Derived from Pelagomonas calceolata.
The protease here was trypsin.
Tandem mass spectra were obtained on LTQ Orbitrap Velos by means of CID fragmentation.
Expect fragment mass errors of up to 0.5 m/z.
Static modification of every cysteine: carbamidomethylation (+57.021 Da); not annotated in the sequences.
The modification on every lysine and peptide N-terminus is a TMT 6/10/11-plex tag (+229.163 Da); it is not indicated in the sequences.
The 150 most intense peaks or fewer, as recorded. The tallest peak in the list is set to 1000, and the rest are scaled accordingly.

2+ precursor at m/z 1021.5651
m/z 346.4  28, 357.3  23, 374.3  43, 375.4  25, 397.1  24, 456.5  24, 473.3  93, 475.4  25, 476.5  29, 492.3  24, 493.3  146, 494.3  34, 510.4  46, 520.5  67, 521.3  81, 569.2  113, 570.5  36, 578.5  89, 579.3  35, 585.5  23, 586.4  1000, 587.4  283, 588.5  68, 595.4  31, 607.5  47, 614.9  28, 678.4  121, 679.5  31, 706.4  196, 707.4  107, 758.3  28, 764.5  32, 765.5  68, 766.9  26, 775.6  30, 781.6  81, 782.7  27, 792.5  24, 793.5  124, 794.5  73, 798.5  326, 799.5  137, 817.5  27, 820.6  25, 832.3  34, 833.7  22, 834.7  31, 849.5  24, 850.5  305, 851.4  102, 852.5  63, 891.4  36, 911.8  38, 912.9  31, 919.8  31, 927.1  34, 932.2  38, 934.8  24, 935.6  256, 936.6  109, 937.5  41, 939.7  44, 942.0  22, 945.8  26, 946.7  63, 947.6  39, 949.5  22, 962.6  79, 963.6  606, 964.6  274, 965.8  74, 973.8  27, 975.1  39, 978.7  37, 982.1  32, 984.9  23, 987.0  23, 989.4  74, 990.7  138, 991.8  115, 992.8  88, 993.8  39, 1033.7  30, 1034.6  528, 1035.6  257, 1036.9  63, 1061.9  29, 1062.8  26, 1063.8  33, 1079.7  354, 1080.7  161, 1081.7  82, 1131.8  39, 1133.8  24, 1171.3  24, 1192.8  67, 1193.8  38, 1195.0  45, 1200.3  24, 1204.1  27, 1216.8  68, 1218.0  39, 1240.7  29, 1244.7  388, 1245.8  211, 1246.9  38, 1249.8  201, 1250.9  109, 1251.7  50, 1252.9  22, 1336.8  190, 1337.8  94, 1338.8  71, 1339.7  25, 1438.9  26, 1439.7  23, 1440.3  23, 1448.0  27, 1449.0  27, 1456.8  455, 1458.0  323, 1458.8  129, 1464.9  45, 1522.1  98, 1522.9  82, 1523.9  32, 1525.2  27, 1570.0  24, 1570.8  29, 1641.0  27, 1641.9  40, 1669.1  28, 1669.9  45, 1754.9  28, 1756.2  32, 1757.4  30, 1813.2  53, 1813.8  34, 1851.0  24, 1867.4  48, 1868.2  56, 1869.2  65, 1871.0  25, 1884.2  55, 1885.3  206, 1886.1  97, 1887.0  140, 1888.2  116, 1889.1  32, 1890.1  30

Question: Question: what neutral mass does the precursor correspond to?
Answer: The m/z less the proton mass (1.00728), all multiplied by 2, is 2041.116 Da.

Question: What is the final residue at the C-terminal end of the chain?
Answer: It is arginine (R).

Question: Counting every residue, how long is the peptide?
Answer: Its length is 18 residues.

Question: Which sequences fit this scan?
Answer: GSFGQSGLAPLPDLAINR (confidence 0.99)

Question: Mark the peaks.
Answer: 346.4 a2; 374.3 b2; 473.3 y4; 493.3 a3; 521.3 b3; 578.5 b4; 579.3 b4+i; 586.4 y5; 587.4 y5+i; 678.4 a5; 706.4 b5; 707.4 b5+i; 765.5 a6; 793.5 b6; 794.5 b6+i; 798.5 y7; 799.5 y7+i; 850.5 b7; 851.4 b7+i; 935.6 a8; 963.6 b8; 964.6 b8+i; 1034.6 b9; 1035.6 b9+i; 1079.7 y10; 1080.7 y10+i; 1131.8 b10; 1192.8 y11; 1193.8 y11+i; 1244.7 b11; 1245.8 b11+i; 1249.8 y12; 1250.9 y12+i; 1336.8 y13; 1337.8 y13+i; 1438.9 b13-H2O; 1439.7 b13-H2O+i; 1456.8 b13; 1458.0 b13+i; 1464.9 y14; 1522.1 y15; 1522.9 y15+i; 1570.0 b14; 1641.0 b15; 1669.1 y16; 1851.0 b17-NH3; 1868.2 b17; 1869.2 b17+i

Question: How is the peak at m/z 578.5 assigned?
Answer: At m/z 578.5: b4, corresponding to the first 4 residues (GSFG), charge 1+.